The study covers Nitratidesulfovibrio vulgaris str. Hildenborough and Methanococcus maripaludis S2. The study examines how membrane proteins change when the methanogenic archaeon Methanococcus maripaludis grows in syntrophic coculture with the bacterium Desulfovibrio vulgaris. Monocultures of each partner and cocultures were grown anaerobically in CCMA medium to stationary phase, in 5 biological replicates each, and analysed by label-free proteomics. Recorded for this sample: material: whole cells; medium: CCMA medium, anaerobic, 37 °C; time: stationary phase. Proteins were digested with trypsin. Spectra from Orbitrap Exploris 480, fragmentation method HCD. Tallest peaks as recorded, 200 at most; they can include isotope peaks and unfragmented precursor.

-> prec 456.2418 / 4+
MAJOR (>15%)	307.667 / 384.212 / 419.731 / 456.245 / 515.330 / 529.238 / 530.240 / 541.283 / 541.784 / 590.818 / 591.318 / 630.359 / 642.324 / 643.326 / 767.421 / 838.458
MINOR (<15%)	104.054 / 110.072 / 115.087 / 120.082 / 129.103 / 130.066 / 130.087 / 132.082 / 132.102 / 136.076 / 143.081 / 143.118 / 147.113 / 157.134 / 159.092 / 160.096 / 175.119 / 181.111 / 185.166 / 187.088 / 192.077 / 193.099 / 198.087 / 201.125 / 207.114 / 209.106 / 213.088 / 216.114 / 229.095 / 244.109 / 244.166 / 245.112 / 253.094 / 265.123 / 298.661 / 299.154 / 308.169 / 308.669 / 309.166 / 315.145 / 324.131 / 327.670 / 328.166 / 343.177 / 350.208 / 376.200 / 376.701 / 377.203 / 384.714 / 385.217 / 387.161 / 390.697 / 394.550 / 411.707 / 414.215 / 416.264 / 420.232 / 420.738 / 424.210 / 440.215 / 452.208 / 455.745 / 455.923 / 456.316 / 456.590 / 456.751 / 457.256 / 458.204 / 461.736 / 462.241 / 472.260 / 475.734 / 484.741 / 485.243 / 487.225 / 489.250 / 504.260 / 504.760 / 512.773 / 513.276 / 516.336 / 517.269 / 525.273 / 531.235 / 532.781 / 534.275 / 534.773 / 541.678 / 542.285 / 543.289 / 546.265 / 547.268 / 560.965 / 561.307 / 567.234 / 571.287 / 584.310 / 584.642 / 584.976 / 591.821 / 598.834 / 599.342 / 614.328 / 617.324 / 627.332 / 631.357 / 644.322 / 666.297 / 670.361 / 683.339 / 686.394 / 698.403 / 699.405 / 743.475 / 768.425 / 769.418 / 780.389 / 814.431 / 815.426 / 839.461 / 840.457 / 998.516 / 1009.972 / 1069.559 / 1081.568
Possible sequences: {"AARDDIVGWAHDVRGAI": "almost certain, 99%"}
Modifications: none
Precursor error: +5.4 ppm
Intensity explained: 69%
From protein: Flavodoxin (DVU_2680, P00323)
Position in protein: 132-148
Species: Nitratidesulfovibrio vulgaris
Precursor neutral mass: 1820.938 Da
Fragment matches: 110.072 imm H, 115.087 a2, 132.102 y1, 143.081 b2, 159.092 imm W, 160.096 imm W 13C, 181.111 internal AH-CO, 209.106 internal AH, 216.114 internal GW-CO, 244.109 internal GW, 245.112 internal GW 13C, 253.094 internal HD, 265.123 b5++, 315.145 internal GWA, 324.131 internal AHD, 343.177 internal ARD, 384.212 y7++, 384.714 y7++ 13C, 385.217 y7++ 13C2, 387.161 internal RDD, 414.215 b4, 416.264 y4, 419.731 y8++, 420.232 y8++ 13C, 420.738 y8++ 13C2, 452.208 internal GWAH, 458.204 internal ARDD, 504.260 y9-NH3++, 512.773 y9++, 513.276 y9++ 13C, 515.330 y5, 516.336 y5 13C, 529.238 b5, 530.240 b5 13C, 541.283 y10++, 541.784 y10++ 13C, 542.285 y10++ 13C2, 584.310 y16+++, 584.642 y16+++ 13C, 584.976 y16+++ 13C2, 590.818 y11++, 591.318 y11++ 13C, 591.821 y11++ 13C2, 614.328 a6, 630.359 y6, 631.357 y6 13C, 642.324 b6, 643.326 b6 13C, 767.421 y7, 768.425 y7 13C, 838.458 y8, 839.461 y8 13C, 840.457 y8 13C2, 1081.568 y10